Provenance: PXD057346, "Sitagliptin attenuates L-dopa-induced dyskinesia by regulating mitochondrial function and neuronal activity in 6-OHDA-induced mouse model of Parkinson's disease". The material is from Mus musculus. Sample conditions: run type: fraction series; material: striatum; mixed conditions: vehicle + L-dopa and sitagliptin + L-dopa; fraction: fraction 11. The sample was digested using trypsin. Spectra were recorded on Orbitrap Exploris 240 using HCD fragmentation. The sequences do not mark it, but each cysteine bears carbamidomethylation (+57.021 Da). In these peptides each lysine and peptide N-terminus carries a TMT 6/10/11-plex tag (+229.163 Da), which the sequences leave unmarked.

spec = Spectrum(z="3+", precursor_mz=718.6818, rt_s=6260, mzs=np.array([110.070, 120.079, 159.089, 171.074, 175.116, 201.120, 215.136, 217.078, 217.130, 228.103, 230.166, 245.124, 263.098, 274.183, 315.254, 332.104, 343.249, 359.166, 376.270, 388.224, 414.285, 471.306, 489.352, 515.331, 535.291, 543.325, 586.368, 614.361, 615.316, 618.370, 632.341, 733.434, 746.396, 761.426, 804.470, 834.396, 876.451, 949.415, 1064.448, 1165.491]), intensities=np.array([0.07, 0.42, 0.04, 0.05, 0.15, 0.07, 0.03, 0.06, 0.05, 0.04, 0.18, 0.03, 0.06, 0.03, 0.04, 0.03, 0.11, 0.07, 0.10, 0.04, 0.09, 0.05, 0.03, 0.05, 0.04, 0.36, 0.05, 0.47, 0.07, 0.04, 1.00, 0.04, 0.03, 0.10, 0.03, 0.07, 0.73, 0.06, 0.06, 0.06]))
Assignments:
- 632.341: y_5
- 876.451: b_6
- 614.361: b_4
- 120.079: immonium F
- 543.325: b_3
- 230.166: whole tag
- 175.116: y_1
- 343.249: b_1
- 761.426: b_5
- 414.285: b_2
- 834.396: y_7
- 359.166: internal-PFN
- 615.316: y_5-NH3
- 1064.448: y_9
- 949.415: y_8
- 1165.491: y_10
- 263.098: internal-FD
- 217.078: internal-TD
- 586.368: a_4
- 515.331: a_3
- 217.130: internal-PF-CO
- 315.254: a_1
- 733.434: a_5
- 535.291: y_4
- 388.224: y_3
- 215.136: internal-IT
- 332.104: internal-TDD
- 274.183: y_2
- 245.124: internal-PF
Likeliest peptide: LAEAFDITDDSDPFNVR
Est. probability: 0.99
PTMs: only the fixed ones | Formula: C92[13C]4H145N22[15N]O33 | Matched intensity: 89% | Backbone bonds with an ion: 15 of 16 | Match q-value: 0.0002 | Precursor neutral mass: 2153.024 Da | Order taken from the database: S11-D12